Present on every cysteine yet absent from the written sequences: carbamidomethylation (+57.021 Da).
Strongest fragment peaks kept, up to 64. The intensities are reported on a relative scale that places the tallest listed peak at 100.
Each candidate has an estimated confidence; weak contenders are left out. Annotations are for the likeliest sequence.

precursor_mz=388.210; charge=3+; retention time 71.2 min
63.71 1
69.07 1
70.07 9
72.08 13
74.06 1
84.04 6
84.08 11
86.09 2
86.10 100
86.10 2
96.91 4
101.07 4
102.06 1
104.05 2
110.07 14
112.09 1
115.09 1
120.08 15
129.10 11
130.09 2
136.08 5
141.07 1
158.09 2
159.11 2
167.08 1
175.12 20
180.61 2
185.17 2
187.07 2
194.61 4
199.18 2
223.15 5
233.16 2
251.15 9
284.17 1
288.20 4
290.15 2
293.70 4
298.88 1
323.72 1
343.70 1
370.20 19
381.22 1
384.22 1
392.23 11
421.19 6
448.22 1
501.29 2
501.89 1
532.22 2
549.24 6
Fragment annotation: 86.10 -> immonium L/I, 175.12 -> y1, 370.20 -> b3-H2O, 110.07 -> immonium H, 251.15 -> b2, 84.04 -> immonium Q-NH3, 549.24 -> y4, 421.19 -> y3, 223.15 -> a2, 101.07 -> immonium Q, 194.61 -> b3²⁺, 290.15 -> y2, 158.09 -> y1-NH3, 501.29 -> b4, 532.22 -> y4-NH3, 104.05 -> immonium M, 112.09 -> immonium R-NH3
Candidate sequences:
#1 HIHLIQMDR [99%]
PTMs: none
Monoisotopic mass: 1161.6077 Da
Backbone bonds with an ion: 7 of 8
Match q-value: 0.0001
Precursor neutral mass: 1161.608 Da

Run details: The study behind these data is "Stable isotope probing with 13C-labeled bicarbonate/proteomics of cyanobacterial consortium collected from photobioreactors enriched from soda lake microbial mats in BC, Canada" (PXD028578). Sample details: organism: cyanobacterial consortium (Candidatus Phormidium alkaliphilum with heterotrophic bacteria); material: cell pellet; treatment: 13C-bicarbonate (2% 13C); setting: stirred photobioreactor, 16:8 h light:dark. Protein digestion was performed with trypsin. MS instrument: Q Exactive | fragmentation: HCD.